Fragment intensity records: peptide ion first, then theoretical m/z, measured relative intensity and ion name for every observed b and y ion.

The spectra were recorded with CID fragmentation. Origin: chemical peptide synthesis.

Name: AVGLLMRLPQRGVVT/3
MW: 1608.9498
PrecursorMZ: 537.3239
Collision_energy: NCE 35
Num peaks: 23
171.11 6 b2
219.13 2 y2
228.13 4 b3
341.22 9 b4
371.23 2 b7(2+)
378.72 4 y7(2+)
427.77 4 b8(2+)
454.30 11 b5
513.31 10 y9(2+)
531.32 2 y5
578.83 30 y10(2+)
585.34 2 b6
618.37 1 b11(2+)
635.38 80 y11(2+)
646.88 1 b12(2+)
691.92 8 y12(2+)
696.42 21 b13(2+)
720.43 100 y13(2+)
741.44 2 b7
745.95 77 b14(2+)
756.44 6 y7
769.96 2 y14(2+)
854.53 2 b8

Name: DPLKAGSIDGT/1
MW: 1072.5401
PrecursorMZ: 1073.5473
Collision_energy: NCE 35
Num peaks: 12
326.17 2 b3
454.27 3 b4
525.30 4 b5
582.32 2 b6
620.29 2 y7
669.36 3 b7
748.38 13 y8
782.44 23 b8
861.47 9 y9
897.47 23 b9
954.49 7 b10
958.52 100 y10

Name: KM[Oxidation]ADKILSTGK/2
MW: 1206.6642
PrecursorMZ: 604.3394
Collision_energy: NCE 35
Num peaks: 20
204.13 4 y2
276.14 2 b2
305.18 6 y3
373.74 2 y7(2+)
392.21 10 y4
462.20 10 b4
505.30 10 y5
531.29 6 b10(2+)
540.29 100 y10(2+)
590.30 2 b5
618.38 6 y6
703.38 4 b6
746.48 19 y7
816.46 8 b7
861.50 6 y8
903.50 2 b8
932.54 15 y9
1004.54 2 b9
1061.57 4 b10
1079.58 10 y10

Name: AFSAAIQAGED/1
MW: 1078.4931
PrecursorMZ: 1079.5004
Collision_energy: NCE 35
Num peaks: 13
391.15 2 y4
448.22 6 b5
519.20 28 y5
561.30 15 b6
632.29 15 y6
689.36 31 b7
703.33 10 y7
760.40 48 b8
774.36 7 y8
817.42 16 b9
861.39 8 y9
946.46 100 b10
1008.46 2 y10

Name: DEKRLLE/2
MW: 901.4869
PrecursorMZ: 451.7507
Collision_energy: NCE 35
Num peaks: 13
148.06 7 y1
245.08 7 b2
261.14 5 y2
321.68 4 b5(2+)
329.72 39 y5(2+)
374.23 1 y3
378.22 24 b6(2+)
394.24 100 y6(2+)
529.27 4 b4
530.33 13 y4
642.36 6 b5
658.42 18 y5
755.44 8 b6

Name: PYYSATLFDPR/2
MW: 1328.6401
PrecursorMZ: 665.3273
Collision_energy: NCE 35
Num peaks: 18
261.12 6 b2
272.17 76 y2
387.20 4 y3
424.19 5 b3
511.22 3 b4
534.27 15 y4
535.27 4 y9(2+)
582.26 5 b5
647.35 11 y5
683.30 4 b6
748.40 16 y6
796.39 9 b7
819.44 7 y7
906.47 11 y8
943.46 9 b8
1058.48 100 b9
1069.53 18 y9
1232.59 1 y10